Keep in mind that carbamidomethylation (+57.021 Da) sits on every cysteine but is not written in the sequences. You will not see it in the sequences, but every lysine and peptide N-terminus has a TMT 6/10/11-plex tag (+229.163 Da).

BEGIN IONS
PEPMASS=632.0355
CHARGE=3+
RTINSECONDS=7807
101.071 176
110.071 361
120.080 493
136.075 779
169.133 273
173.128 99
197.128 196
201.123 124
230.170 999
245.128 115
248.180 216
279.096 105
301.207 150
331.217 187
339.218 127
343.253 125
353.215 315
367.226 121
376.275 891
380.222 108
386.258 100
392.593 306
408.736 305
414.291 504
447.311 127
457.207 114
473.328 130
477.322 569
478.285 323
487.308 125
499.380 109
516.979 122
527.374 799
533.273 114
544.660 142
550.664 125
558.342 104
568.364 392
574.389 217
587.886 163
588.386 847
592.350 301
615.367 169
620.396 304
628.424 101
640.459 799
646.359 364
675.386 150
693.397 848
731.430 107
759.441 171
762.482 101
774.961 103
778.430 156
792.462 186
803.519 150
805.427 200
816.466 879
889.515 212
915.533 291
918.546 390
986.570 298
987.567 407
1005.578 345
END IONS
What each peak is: 136.075 imm(Y), 169.133 PV-CO internal, 173.128 VT-CO internal, 197.128 PV internal, 201.123 VT internal, 230.170 whole tag, 279.096 YD internal, 343.253 b1, 376.275 y1, 414.291 b2, 477.322 y2, 499.380 a3, 527.374 b3, 592.350 y3, 640.459 b4, 675.386 y4-H2O, 693.397 y4, 792.462 y5, 803.519 b5, 889.515 y6, 918.546 b6, 987.567 b7-H2O, 1005.578 b7
Match: IAIIYDSPVTDTK - 99%
Modifications: only the fixed ones; Elemental formula: C81[13C]8H146N16[15N]2O26; Calculated monoisotopic mass: 1893.0865 Da; Mass error: -1.0 ppm; Matched intensity: 50%; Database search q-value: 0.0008; Protein: Acyl-CoA synthetase short-chain family member 3, mitochondrial (ACSS3, A0ABI7XHX6); Protein positions: 226-238; Neutral mass: 1893.085 Da

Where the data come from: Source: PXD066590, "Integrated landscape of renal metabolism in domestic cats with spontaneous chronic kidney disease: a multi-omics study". Material from Felis catus was analysed. Experimental condition: material: kidney cortex. The sample was digested using trypsin. Spectrometer: Orbitrap Fusion Lumos.